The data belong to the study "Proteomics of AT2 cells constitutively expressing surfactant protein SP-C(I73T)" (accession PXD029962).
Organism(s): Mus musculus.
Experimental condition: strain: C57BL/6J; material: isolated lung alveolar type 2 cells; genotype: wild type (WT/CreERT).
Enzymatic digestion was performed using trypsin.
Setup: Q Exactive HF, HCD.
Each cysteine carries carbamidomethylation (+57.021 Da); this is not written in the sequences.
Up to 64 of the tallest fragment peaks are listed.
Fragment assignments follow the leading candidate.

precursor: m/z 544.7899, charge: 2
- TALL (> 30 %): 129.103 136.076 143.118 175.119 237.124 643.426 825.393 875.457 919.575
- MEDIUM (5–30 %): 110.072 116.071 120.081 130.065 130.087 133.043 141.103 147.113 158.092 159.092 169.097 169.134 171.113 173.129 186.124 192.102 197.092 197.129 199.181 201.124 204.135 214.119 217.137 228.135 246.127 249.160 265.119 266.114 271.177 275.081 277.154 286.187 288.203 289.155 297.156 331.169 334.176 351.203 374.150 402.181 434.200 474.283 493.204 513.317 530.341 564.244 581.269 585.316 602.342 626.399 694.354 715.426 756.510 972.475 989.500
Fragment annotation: 133.043 immonium C(cam) | 158.092 y1-NH3 | 159.092 immonium W | 175.119 y1 | 186.124 a2 | 197.092 b2-NH3 | 214.119 b2 | 271.177 y2-NH3 | 288.203 y2 | 374.150 b3 | 402.181 int(CLQ) | 474.283 y3 | 585.316 y4-NH3 | 602.342 y4 | 715.426 y5 | 875.457 y6 | 972.475 y7-NH3 | 989.500 y7
Likeliest peptide: VNCLQWIR
Estimated probability: 0.99
Lower-ranked matches: -
Elemental formula: C48H77N15O12S
Calculated mass: 1087.5597 Da
Mass error: +5.1 ppm
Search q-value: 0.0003
Neutral mass: 1087.565 Da
Order not shown by the fragments: none